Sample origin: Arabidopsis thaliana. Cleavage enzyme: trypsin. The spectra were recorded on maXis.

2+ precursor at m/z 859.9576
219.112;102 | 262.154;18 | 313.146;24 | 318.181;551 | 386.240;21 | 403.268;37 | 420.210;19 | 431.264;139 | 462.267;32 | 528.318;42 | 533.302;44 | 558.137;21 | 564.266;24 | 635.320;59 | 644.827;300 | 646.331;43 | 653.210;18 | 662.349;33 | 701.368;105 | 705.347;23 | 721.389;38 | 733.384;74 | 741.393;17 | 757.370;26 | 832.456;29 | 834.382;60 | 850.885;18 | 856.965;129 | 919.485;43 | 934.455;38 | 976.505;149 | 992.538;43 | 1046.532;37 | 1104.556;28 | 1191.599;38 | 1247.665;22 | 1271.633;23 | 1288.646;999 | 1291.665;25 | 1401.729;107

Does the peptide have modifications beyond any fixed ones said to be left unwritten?
Negative.

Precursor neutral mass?
Result 1717.901 Da; calc: (m/z − 1.00728) × 2.

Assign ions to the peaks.
262.154: y2
462.267: y4
533.302: y5
662.349: y6
733.384: y7
832.456: y8
919.485: y9
976.505: y10
1104.556: y11
1191.599: y12
1288.646: y13
644.827: y13^2
1401.729: y14
701.368: y14^2
219.112: b2
318.181: b3
431.264: b4
528.318: b5
1271.633: y13-17
403.268: a4

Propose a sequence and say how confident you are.
AFVLPSQGSVAEASLSR
Probability correct: 0.99

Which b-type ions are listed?
b2, b3, b4 and b5.

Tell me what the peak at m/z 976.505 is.
m/z 976.505: y10, the last 10 residues (GSVAEASLSR), charge 1+.

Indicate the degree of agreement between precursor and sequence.
m/z (calc) = 859.9572; error = +0.4 ppm.